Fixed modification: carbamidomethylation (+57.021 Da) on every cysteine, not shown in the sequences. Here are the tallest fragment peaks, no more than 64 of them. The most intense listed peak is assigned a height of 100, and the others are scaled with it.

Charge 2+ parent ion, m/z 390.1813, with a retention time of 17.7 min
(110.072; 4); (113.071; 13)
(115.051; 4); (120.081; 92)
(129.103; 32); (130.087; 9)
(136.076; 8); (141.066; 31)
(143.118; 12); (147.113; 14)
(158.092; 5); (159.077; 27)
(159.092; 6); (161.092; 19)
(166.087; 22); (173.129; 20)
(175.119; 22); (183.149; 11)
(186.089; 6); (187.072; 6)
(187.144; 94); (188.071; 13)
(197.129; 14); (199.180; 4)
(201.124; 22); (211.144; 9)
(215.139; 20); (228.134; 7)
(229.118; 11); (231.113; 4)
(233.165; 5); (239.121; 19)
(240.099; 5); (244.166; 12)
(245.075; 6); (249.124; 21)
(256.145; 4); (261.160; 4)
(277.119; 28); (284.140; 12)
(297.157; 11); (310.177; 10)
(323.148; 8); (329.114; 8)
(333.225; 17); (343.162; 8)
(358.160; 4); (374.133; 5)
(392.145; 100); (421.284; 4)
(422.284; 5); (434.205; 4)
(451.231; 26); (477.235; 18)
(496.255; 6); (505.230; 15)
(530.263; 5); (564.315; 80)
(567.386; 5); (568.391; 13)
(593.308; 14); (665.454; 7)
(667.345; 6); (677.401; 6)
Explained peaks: 161.092 (y2); 277.119 (b2); 392.145 (b3); 505.230 (b4); 374.133 (b3-H2O); 249.124 (a2); 477.235 (a4); 343.162 (internal DLN); 358.160 (internal EDL); 120.081 (Imm-F)
Peptide candidates:
- FEDLNAA [90%]
Elemental formula: C34H50N8O13
Calculated mass: 778.3497 Da
Precursor mass error: -2.2 ppm
Cleavages seen: 4 of 6
Neutral mass: 778.348 Da
Cleavage: one end was not made by the enzyme
Order not shown by the fragments: F1-E2

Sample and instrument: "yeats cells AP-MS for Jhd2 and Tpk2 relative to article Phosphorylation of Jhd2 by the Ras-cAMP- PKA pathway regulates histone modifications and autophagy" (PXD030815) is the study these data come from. The material is from Saccharomyces cerevisiae. Experimental condition: material: affinity-purified protein complexes from cell lysate; medium: YPD rich medium; time: grown to OD600 1.0; extract: anti-FLAG or IgG bead affinity purification, on-bead trypsin digest. Proteins were digested with trypsin. The instrument was Q Exactive HF, and the fragmentation method was HCD.